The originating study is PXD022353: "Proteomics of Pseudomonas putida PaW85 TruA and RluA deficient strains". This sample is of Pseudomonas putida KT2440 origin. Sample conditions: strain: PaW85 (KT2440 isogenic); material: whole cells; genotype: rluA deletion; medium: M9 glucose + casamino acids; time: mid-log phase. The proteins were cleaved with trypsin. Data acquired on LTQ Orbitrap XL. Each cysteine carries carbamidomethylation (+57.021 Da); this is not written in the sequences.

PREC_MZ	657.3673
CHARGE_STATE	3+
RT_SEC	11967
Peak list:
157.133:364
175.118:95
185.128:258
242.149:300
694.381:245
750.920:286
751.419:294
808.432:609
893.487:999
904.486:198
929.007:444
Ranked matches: {"LAGLDLSVARPFVPMVER": "90%"}
Chemical formula: C89H148N24O24S; Matched intensity: 95%; Cleavages seen: 7 of 17; Protein match: Translocation and assembly module TamB C-terminal domain-containing protein (PP_2893, Q88IV6); Taxon: Pseudomonas putida; Neutral mass: 1969.080 Da
Annotated peaks: 157.13 (a2) | 175.12 (y1) | 185.13 (b2) | 242.15 (b3) | 694.38 (y12(2+)) | 750.92 (y13(2+)) | 751.42 (y13(2+)+i) | 808.43 (y14(2+)) | 893.49 (y16(2+)) | 929.01 (y17(2+))